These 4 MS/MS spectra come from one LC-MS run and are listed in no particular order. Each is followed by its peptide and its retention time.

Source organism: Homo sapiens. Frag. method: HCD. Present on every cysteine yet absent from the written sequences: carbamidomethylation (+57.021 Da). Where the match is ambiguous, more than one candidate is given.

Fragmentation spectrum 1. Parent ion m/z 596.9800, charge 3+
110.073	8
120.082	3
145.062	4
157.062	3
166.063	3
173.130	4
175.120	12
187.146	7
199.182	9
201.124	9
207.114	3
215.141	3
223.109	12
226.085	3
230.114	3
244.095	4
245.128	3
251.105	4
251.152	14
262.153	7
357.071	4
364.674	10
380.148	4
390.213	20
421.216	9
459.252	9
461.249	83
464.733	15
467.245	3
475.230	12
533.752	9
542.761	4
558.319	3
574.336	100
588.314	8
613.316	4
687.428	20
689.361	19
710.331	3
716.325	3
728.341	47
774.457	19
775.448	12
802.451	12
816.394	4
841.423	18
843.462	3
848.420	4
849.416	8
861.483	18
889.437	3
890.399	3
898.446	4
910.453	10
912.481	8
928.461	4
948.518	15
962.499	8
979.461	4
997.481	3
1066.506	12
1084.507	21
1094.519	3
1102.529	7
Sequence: IHSFQDLSSSILAQSR, very strong
Fragment ions:
y1 175.120
y2 262.153
y3 390.213
y4 461.249
y5 574.336
y7 774.457
y8 861.483
y9 948.518
b2 251.152
b5 613.316
b6 728.341
b6^2 364.674
b7 841.423
b7^2 421.216
b8 928.461
b8^2 464.733
b10 1102.529
y2-NH3 245.128
b4-H2O 467.245
b6-H2O 710.331
b8-H2O 910.453
b9-H2O 997.481
b10-H2O 1084.507
b10-H2O^2 542.761
internal-LS-CO 173.130
internal-LS 201.124
internal-QD 244.095
Imm-H 110.073
Imm-F 120.082
Elution time: 48.2 minutes

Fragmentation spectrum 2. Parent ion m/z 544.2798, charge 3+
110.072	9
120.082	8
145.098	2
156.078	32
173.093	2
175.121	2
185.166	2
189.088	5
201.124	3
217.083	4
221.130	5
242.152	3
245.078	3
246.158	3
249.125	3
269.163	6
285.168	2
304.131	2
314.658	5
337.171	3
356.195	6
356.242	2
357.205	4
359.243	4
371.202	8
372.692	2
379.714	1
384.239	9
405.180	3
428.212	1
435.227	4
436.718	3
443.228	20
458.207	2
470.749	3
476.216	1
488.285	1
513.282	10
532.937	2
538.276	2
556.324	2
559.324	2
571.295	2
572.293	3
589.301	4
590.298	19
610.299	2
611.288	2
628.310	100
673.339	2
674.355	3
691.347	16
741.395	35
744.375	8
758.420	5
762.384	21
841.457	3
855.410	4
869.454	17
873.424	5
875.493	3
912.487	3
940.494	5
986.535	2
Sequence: RQVEDLQATFSSIH, very strong
Fragment ions:
y1 156.078
y2 269.163
y3 356.195
y4 443.228
y5 590.298
y6 691.347
y7 762.384
b2 285.168
b3 384.239
b4 513.282
b5 628.310
b5^2 314.658
b6 741.395
b6^2 371.202
b7 869.454
b7^2 435.227
b8 940.494
b8^2 470.749
y5-H2O 572.293
y6-H2O 673.339
y6-H2O^2 337.171
y7-H2O 744.375
y7-H2O^2 372.692
y8-NH3 873.424
y8-H2O^2 436.718
b5-H2O 610.299
b5-NH3 611.288
a3 356.242
a7 841.457
p-H2O^3 538.276
internal-AT-CO 145.098
internal-AT 173.093
internal-SI 201.124
internal-ED-CO 217.083
internal-TF-CO 221.130
internal-LQ 242.152
internal-ED 245.078
internal-TF 249.125
Imm-H 110.072
Imm-F 120.082
Elution time: 43.3 minutes

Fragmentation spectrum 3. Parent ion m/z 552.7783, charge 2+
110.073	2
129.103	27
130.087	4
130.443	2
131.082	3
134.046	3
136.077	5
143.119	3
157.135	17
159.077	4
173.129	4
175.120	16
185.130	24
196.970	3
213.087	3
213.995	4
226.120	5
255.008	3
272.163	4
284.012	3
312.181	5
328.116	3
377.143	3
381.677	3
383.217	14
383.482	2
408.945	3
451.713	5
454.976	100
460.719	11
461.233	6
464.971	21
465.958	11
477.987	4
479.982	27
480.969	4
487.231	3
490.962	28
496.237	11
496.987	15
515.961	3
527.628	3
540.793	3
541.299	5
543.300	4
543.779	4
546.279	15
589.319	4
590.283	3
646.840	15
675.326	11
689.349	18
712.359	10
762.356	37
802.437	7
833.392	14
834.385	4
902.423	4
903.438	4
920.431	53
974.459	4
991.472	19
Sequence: IASASEYAHR, very strong
Fragment ions:
y1 175.120
y2 312.181
y3 383.217
y4 546.279
y5 675.326
y6 762.356
y6^2 381.677
y7 833.392
y8 920.431
y8^2 460.719
y9 991.472
y9^2 496.237
b2 185.130
b3 272.163
y8-H2O 902.423
y8-H2O^2 451.713
y9-H2O^2 487.231
a2 157.135
p-H2O^2 543.779
internal-AS-CO 131.082
internal-AS 159.077
Imm-H 110.073
Imm-Y 136.077
Elution time: 35.8 minutes

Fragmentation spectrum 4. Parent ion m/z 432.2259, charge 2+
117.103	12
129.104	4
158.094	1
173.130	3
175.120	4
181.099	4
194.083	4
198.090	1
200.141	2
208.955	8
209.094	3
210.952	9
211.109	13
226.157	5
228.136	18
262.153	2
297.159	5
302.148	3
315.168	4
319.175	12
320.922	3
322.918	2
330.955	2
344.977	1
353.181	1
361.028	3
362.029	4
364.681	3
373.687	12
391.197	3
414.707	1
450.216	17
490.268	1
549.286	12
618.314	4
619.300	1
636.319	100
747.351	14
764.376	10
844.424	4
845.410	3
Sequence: VQSVMGSR, very strong
Fragment ions:
y1 175.120
y2 262.153
y3 319.175
y4 450.216
y5 549.286
y6 636.319
y7 764.376
b2 228.136
b3 315.168
y1-NH3 158.094
y3-NH3 302.148
y6-H2O 618.314
y7-NH3 747.351
y7-H2O^2 373.687
b2-NH3 211.109
b3-H2O 297.159
a2 200.141
Elution time: 28.7 minutes